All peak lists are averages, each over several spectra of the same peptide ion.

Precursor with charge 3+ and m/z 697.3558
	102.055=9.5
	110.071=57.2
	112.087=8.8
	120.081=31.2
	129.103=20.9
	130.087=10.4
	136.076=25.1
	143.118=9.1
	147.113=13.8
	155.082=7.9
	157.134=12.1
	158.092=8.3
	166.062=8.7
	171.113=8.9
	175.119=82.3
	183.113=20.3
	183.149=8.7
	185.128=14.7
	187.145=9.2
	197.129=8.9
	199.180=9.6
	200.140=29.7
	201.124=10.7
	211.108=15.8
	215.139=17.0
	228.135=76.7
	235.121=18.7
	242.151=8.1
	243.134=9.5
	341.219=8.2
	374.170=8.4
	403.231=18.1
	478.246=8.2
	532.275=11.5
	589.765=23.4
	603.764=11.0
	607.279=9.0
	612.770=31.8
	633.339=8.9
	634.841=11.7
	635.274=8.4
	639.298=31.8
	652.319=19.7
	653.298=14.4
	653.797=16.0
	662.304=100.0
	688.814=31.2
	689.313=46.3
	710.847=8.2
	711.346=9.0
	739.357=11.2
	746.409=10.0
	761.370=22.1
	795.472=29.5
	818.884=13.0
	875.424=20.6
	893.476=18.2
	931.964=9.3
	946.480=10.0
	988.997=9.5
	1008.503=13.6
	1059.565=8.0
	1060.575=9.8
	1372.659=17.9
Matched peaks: y1 = 175.119, y3 = 403.231, y4 = 532.275, y6 = 746.409, y7 = 893.476, y12 2+ = 710.847, y13 2+ = 761.370, y14 2+ = 818.884, y15 2+ = 875.424, y16 2+ = 931.964, y17 2+ = 988.997, b2 = 228.135, b3 = 341.219, b10 = 1060.575, y1-NH3 = 158.092, b2-NH3 = 211.108, a2 = 200.140, PG internal = 155.082, TI-CO internal = 187.145, TI-H2O internal = 197.129, TI internal = 215.139, IE internal = 243.134, Imm-E = 102.055, Imm-H = 110.071, Imm-R-NH3 = 112.087, Imm-F = 120.081, y12 2+ 13C = 711.346
Ranking: {"INIIDTPGHVDFTIEVER, carrying a sodium ion in place of a proton (+21.982 Da) at an undetermined site": 0.99}
Protein match: Elongation factor G (fusA, P0A6M8)
Location: 84-101
Organism: Escherichia coli

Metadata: Sample origin: Escherichia coli. Fragmentation was carried out by HCD.